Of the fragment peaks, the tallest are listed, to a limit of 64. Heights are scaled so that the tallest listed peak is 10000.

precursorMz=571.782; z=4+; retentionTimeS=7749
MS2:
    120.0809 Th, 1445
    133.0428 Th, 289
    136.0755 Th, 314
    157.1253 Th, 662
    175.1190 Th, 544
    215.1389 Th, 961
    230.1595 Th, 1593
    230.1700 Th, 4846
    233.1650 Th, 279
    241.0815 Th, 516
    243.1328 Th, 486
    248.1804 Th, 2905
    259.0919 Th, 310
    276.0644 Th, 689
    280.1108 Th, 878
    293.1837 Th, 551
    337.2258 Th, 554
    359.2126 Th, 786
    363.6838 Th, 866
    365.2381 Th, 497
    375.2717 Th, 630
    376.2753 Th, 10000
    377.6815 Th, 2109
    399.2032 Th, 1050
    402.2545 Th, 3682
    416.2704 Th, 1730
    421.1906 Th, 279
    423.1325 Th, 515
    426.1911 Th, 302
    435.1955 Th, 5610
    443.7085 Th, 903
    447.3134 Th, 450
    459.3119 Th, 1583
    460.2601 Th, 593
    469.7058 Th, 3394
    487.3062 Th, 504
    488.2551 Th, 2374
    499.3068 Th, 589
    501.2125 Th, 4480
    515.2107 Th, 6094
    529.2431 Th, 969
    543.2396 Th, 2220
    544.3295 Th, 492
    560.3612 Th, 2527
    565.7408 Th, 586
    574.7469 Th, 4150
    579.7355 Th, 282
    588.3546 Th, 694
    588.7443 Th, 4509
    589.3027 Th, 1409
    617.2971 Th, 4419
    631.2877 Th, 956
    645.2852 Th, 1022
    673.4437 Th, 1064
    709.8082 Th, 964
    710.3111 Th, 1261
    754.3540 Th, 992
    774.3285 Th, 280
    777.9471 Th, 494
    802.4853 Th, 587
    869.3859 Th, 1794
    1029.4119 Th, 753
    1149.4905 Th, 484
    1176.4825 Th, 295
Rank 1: [+229.1629]-EEEHDC[+57.0215]FLEEIM[+15.9949]TK[+229.1629]
Est. probability: 0.90
Could also be: n/a
PTMs: a TMT 6/10/11-plex tag on the N-terminus, carbamidomethylation on C6, oxidation on M12 and a TMT 6/10/11-plex tag on K14
Formula: C92[13C]8H156N20[15N]2O34S2
Calculated monoisotopic mass: 2283.0805 Da
Intensity explained: 64%
Bonds covered: 11 of 13
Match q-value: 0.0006
Explained peaks: 120.0809: imm F; 133.0428: imm C(cam); 215.1389: int(LE-CO); 230.1595: y2-H2O++; 230.1700: intact tag; 241.0815: int(EE-H2O); 243.1328: int(LE); 259.0919: int(EE); 276.0644: int(DC[+57.0215]); 359.2126: b1; 376.2753: y1; 377.6815: b4++; 421.1906: int(C[+57.0215]FL); 423.1325: int(DC[+57.0215]F); 426.1911: b5-H2O++; 435.1955: b5++; 459.3119: y2-H2O; 460.2601: a2; 488.2551: b2; 515.2107: b6++; 560.3612: y3-CH4SO; 579.7355: b7-H2O++; 588.7443: b7++; 589.3027: a3; 617.2971: b3; 645.2852: b8++; 673.4437: y4-CH4SO; 709.8082: b9++; 710.3111: b9++ 13C; 754.3540: b4; 774.3285: b10++; 802.4853: y5-CH4SO; 869.3859: b5; 1029.4119: b6; 1176.4825: b7

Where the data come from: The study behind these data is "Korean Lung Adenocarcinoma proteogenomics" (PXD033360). Sampled organism(s): Homo sapiens. Conditions of this sample: material: lung tissue; clinical group: never-smoker lung adenocarcinoma without EGFR or ALK alteration; extract: tryptic peptides, high-pH reversed-phase fraction, global proteome; fraction: 11. Digest: trypsin. Measured on Q Exactive (HCD).